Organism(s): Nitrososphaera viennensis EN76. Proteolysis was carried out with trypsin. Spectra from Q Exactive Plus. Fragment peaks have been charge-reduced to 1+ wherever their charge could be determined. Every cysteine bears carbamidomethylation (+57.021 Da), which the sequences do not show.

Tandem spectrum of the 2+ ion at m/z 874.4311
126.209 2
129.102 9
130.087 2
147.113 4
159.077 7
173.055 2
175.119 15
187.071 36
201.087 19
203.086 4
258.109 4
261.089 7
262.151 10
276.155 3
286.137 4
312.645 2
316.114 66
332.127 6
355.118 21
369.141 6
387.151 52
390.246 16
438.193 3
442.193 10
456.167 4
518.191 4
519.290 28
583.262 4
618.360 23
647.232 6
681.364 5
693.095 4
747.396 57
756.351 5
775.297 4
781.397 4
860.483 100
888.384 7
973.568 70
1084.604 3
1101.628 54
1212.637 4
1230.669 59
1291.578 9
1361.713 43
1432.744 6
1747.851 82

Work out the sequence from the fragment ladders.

The precursor has m/z 874.4311 and charge 2+, which gives a neutral mass of 1746.848 Da.

In the y series, reading runs from the C-terminus and begins at water plus a proton (19.018):
y1 175.119: +156.101 = R
y2 262.151: +87.032 = S
y3 390.246: +128.095 = K
y4 519.290: +129.044 = E
y5 618.360: +99.070 = V
y6 747.396: +129.036 = E
y7 860.483: +113.087 = L/I
y8 973.568: +113.085 = L/I
y9 1101.628: +128.060 = Q
y10 1230.669: +129.041 = E
y11 1361.713: +131.044 = M
y12 1432.744: +71.031 = A
Spacing between the final y ion and MH+: 315.11 = a gap consistent with E + W

The b series goes from the N-terminus, and its starting value is a proton (1.007):
b(n) 187.071: +186.064 = a gap consistent with W, or A + D, or E + G
b(n) 316.114: +129.043 = E
b(n) 387.151: +71.037 = A
b(n) 518.191: +131.040 = M
b(n) 647.232: +129.041 = E
b(n) 775.297: +128.065 = Q
b(n) 888.384: +113.087 = L/I

Partial sequence: [186.064 Da]EAMEQLLEVEKSR. L stands for leucine or isoleucine, which have the same mass.

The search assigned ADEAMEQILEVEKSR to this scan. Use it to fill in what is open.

186.064 Da is AD, whose residues add up to 186.064.
Its calculated mass is 1746.846 Da, and the precursor gives 1746.848.

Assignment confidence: almost certain
Ion assignments: y1 175.119, y2 262.151, y3 390.246, y4 519.290, y5 618.360, y6 747.396, y7 860.483, y8 973.568, y9 1101.628, y10 1230.669, y11 1361.713, y11++ 681.364, y12 1432.744, y13++ 781.397, b2 187.071, b3 316.114, b4 387.151, b5 518.191, b6 647.232, b7 775.297, b8 888.384, y9-NH3 1084.604, b4-H2O 369.141, a2 159.077, precursor 1747.851, internal-EA 201.087, internal-AM 203.086, internal-EQ 258.109, internal-ME 261.089, internal-EAM 332.127